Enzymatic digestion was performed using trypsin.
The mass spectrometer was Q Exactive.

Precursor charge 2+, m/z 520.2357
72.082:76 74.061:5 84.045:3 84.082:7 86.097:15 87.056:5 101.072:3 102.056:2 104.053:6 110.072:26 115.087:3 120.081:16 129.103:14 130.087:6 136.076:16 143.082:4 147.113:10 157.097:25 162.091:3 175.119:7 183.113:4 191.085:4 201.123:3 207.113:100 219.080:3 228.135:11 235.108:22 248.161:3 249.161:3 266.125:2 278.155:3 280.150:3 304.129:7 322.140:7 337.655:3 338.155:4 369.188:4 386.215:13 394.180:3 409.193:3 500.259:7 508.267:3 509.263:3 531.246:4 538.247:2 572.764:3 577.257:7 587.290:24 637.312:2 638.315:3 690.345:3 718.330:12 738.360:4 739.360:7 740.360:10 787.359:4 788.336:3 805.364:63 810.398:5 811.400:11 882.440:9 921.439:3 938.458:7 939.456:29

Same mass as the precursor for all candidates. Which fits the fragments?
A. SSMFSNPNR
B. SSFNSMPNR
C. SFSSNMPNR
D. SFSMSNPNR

SFSMSNPNR (D). The b and y ion matches total 4 for A, 4 for B, 6 for C and 8 for D.

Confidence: 99%
Ions assigned: [(87.056, "Imm-N"), (104.053, "Imm-M"), (120.081, "Imm-F"), (175.119, "y1"), (191.085, "internal SM-CO"), (207.113, "a2"), (219.080, "internal SM"), (235.108, "b2"), (304.129, "b3-H2O"), (322.140, "b3"), (369.188, "y3-NH3"), (386.215, "y3"), (394.180, "y7-H2O++"), (500.259, "y4"), (587.290, "y5"), (718.330, "y6"), (787.359, "y7-H2O"), (788.336, "y7-NH3"), (805.364, "y7")]